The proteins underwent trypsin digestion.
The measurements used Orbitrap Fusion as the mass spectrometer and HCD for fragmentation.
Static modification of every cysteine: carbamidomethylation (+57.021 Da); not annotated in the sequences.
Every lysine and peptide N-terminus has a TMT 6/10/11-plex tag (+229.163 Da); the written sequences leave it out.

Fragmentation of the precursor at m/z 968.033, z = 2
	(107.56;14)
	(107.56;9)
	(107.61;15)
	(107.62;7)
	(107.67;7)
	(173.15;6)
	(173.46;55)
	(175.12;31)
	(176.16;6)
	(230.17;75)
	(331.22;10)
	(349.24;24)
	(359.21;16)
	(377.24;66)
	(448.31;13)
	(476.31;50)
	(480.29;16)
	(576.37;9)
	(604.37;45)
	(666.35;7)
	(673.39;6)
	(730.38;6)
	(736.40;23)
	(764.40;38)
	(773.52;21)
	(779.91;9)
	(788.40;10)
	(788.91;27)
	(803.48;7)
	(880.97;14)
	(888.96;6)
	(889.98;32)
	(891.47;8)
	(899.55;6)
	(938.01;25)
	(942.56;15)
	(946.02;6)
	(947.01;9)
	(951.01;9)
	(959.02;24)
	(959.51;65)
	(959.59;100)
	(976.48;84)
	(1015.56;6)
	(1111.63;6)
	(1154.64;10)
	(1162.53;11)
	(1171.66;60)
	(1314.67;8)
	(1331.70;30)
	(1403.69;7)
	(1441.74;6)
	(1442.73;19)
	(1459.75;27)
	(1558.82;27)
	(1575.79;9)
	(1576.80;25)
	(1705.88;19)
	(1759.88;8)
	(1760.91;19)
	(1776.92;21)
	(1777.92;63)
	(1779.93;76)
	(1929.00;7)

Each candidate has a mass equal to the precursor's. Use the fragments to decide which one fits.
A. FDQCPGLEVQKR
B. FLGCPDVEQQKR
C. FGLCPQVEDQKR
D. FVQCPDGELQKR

D (FVQCPDGELQKR). Compare the matched b and y ions: 7 for A, 7 for B, 7 for C and 19 for D.

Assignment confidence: 99%
Ion assignments:
175.12  y1
230.17  cleaved tag
349.24  a1
377.24  b1
448.31  a2
476.31  b2
480.29  y6^2+
576.37  a3
604.37  b3
666.35  y9^2+
730.38  y10^2+
736.40  a4
764.40  b4
773.52  y4
779.91  y11^2+
880.97  b11^2+
942.56  y6-NH3
959.02  precursor-H2O^2+
959.59  y6
976.48  b6
1154.64  y8-NH3
1162.53  b8
1171.66  y8
1314.67  y9-NH3
1331.70  y9
1403.69  b10
1441.74  y10-H2O
1442.73  y10-NH3
1459.75  y10
1558.82  y11